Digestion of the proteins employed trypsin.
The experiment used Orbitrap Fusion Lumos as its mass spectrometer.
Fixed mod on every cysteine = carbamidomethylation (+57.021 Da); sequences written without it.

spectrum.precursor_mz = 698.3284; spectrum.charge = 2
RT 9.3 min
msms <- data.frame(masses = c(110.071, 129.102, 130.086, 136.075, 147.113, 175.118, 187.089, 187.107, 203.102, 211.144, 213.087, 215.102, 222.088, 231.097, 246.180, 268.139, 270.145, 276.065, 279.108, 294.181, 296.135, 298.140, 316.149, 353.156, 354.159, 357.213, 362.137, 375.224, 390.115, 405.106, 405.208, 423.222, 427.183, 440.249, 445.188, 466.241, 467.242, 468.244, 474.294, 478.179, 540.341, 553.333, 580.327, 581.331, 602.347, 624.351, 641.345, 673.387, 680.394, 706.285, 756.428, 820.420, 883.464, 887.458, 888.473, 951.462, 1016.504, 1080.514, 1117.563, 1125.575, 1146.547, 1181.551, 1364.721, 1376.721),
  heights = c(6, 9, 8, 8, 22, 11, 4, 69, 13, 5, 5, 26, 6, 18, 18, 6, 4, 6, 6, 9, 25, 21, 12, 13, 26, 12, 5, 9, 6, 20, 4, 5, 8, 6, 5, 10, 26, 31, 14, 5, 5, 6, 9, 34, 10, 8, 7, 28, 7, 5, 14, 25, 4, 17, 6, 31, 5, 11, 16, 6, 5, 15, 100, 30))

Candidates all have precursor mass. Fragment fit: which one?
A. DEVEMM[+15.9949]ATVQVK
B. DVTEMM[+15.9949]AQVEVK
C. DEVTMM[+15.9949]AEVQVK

B
Matching b and y ions: 2 for A, 13 for B and 7 for C.

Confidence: confident
Peak assignments:
187.107 → a2
951.462 → y8
673.387 → y6
215.102 → b2
820.420 → y7
147.113 → y1
298.140 → b3-H2O
246.180 → y2
887.458 → y8-CH4SO
1181.551 → y10
474.294 → y4
756.428 → y7-CH4SO
357.213 → y3-H2O
316.149 → b3
1080.514 → y9
602.347 → y5
129.102 → y1-H2O
375.224 → y3
130.086 → y1-NH3
427.183 → b4-H2O
445.188 → b4
362.137 → int. TEM
478.179 → int. MM[+15.9949]AQ
1016.504 → y9-CH4SO